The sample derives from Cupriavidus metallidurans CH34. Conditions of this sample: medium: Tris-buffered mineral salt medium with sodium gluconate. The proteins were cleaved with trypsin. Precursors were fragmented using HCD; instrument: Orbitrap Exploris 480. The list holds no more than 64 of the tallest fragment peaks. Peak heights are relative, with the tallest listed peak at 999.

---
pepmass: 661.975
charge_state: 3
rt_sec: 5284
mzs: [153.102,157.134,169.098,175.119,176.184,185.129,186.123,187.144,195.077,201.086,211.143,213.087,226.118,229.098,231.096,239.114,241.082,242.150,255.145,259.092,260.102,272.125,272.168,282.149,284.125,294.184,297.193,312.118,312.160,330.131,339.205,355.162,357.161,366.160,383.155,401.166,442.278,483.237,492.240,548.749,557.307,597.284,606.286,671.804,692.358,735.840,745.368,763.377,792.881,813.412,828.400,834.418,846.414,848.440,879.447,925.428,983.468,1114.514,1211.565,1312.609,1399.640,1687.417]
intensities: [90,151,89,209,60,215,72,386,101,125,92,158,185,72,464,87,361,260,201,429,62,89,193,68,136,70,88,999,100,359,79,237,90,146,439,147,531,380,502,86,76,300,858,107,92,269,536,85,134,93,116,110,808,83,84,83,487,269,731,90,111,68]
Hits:
* EEAALAGMPMHTGMDGLPR (prob. 99%)
Mods: none
Chemical formula: C82H134N24O27S3
Monoisotopic mass: 1982.9012 Da
Intensity explained: 80%
Bond coverage: 15 of 18
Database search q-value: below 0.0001
Organism: Cupriavidus metallidurans
Neutral mass: 1982.903 Da
Residues whose order the peaks leave open: G13-M14, G16-L17
Ion assignments:
int AL-CO 157.134
y1 175.119
int AL 185.129
int EA 201.086
int LP 211.143
int MP 229.098
a2 231.096
int HT 239.114
b2-H2O 241.082
int LAG 242.150
y2-NH3 255.145
b2 259.092
int EAA 272.125
y2 272.168
b3-H2O 312.118
b3 330.131
int AGMP 357.161
int PMH 366.160
b4-H2O 383.155
b4 401.166
y4 442.278
y9-H2O(2+) 483.237
y9(2+) 492.240
y10-H2O(2+) 548.749
y5 557.307
y11-H2O(2+) 597.284
y11(2+) 606.286
y12(2+) 671.804
y14(2+) 735.840
y7 745.368
y8-H2O 828.400
y8 846.414
y9 983.468
y10 1114.514
y11 1211.565
y13 1399.640